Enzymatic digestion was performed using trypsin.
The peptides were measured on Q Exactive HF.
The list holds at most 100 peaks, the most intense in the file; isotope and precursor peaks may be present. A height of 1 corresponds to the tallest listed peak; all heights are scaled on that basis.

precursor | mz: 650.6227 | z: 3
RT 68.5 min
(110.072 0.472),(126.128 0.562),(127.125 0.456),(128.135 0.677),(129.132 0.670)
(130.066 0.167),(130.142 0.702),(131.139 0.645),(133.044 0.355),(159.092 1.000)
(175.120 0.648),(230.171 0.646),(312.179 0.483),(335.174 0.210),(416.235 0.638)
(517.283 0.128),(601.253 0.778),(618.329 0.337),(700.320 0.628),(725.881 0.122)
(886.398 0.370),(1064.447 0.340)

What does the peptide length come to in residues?
It contains 14 residues.

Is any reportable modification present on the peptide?
Yes, this peptide carries a TMT 6/10/11-plex tag on the N-terminus, carbamidomethylation on C5 and carbamidomethylation on C11.

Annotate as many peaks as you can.
110.072 is immonium H, 126.128 is reporter, 127.125 is reporter, 128.135 is reporter, 129.132 is reporter, 130.142 is reporter, 131.139 is reporter, 133.044 is immonium C(cam), 159.092 is immonium W, 175.120 is y1+, 230.171 is cleaved tag, 312.179 is y2+, 416.235 is b2+, 517.283 is b3+, 601.253 is y4+, 618.329 is b4+, 700.320 is y5+, 886.398 is y6+, 1064.447 is b8+

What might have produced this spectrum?
(tmt)-ADTTC(cam)GNDWVC(cam)EHR, 99%

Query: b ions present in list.
b2, b3, b4 and b8.

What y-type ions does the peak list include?
y1, y2, y4, y5 and y6.